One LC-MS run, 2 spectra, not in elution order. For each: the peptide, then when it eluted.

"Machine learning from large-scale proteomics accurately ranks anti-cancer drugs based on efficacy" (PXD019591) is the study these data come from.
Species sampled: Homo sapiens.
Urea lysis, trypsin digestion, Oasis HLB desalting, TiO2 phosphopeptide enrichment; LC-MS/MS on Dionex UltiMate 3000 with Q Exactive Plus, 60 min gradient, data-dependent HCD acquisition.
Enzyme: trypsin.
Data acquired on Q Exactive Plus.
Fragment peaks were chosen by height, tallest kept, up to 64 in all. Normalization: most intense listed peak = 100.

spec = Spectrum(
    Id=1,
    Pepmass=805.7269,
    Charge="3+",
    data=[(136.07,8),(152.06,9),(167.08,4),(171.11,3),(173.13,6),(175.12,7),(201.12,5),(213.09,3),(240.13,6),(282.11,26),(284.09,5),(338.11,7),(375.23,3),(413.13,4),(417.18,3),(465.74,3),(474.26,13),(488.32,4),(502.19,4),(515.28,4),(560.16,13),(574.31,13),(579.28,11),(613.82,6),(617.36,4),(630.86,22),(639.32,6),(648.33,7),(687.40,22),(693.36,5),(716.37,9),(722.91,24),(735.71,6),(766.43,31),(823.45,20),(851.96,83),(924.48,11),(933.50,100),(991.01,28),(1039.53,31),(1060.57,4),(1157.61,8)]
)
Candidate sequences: {"LGS(+79.97)PDYGNSALLSLPGYRPTTR": "99%"}
Assigned peaks: y17^2 at 933.50 | y16^2 at 851.96 | y19^2 at 1039.53 | y14^2 at 766.43 | y18^2 at 991.01 | y13^2 at 722.91 | y12^2 at 687.40 | y11^2 at 630.86 | y15^2 at 823.45 | y10^2 at 574.31 | b3 at 338.11 | y1 at 175.12 | b3-H3PO4 at 240.13 | int. LS-CO at 173.13 | int. LS at 201.12 | int. PD at 213.09 | b2 at 171.11 | y8-NH3^2 at 465.74
tR = 59.0 min

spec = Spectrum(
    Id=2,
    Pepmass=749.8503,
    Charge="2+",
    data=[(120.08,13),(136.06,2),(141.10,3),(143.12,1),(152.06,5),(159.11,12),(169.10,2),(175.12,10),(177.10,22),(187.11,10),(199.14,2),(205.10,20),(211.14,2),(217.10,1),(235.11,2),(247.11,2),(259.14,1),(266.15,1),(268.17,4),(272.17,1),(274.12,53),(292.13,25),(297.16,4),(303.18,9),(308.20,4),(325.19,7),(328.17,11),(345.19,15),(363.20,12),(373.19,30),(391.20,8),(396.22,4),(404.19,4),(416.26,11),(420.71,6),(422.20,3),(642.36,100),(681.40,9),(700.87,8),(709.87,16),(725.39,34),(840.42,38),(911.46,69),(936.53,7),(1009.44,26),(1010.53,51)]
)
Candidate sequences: {"GFSVVADT(+79.97)PELQR": "99%"}
Assigned peaks: y5 at 642.36 | y8-H3PO4 at 911.46 | b3-H2O at 274.12 | y9-H3PO4 at 1010.53 | y7-H3PO4 at 840.42 | y6-H3PO4 at 725.39 | b4-H2O at 373.19 | y8 at 1009.44 | b3 at 292.13 | a2 at 177.10 | b2 at 205.10 | imm(F) at 120.08 | int. SV-CO at 159.11 | y6-H3PO4^2 at 363.20 | y3 at 416.26 | y1 at 175.12 | int. SV at 187.11 | y2 at 303.18 | b4 at 391.20 | y7-H3PO4^2 at 420.71 | int. SV-H2O at 169.10 | int. VV at 199.14 | int. FS at 235.11 | int. FS-H2O at 217.10
tR = 51.9 min